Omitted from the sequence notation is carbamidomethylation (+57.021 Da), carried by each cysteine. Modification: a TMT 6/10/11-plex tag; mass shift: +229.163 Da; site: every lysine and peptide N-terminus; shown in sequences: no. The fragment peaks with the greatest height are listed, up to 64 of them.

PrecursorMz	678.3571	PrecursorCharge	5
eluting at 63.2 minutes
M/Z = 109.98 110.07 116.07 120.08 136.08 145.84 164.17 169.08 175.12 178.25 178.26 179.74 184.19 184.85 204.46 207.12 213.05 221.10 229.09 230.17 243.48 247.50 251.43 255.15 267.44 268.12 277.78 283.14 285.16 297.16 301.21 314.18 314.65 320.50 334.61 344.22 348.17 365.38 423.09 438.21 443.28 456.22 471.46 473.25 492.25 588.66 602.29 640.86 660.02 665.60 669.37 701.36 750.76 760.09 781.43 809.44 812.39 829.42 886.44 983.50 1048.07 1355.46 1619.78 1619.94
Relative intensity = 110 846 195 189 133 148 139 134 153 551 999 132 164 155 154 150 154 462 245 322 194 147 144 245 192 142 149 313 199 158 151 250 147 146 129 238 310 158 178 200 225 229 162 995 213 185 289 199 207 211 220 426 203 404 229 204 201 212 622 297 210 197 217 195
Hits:
1. NVAEGKQM(+15.99)GYEGRM(+15.99)IIHPGQVEPSNR | good, 90%
Calculated monoisotopic mass: 3386.7229 Da
Precursor mass error: +7.7 ppm
Matched intensity: 37%
Bonds covered: 9 of 25
From protein: Citryl-CoA lyase (Dhaf_3086, B8G048)
Position in protein: 207-232
Species: Desulfitobacterium hafniense
Observed mass: 3386.749 Da
Order not fixed by the main ion series: A3-H17, P23-N25
Identified fragments: 110.07 -> H immonium, 136.08 -> Y immonium, 175.12 -> y1+, 230.17 -> tag ion, 283.14 -> PGQ internal, 285.16 -> GQV internal, 344.22 -> b1+, 443.28 -> b2+, 456.22 -> y4-NH3+, 473.25 -> y4+, 492.25 -> y9++, 602.29 -> y5+, 701.36 -> y6+, 812.39 -> y7-NH3+, 829.42 -> y7+, 886.44 -> y8+, 983.50 -> y9+

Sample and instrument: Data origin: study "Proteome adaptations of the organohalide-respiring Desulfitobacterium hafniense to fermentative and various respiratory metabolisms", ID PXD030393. The sample was taken from Desulfitobacterium hafniense DCB-2. Conditions of this sample: strain: DCB-2; material: cells; extract: OFF-Gel peptide fraction; fraction: 09. Digestion was done with trypsin. MS instrument: Orbitrap Fusion Lumos | fragmentation: HCD.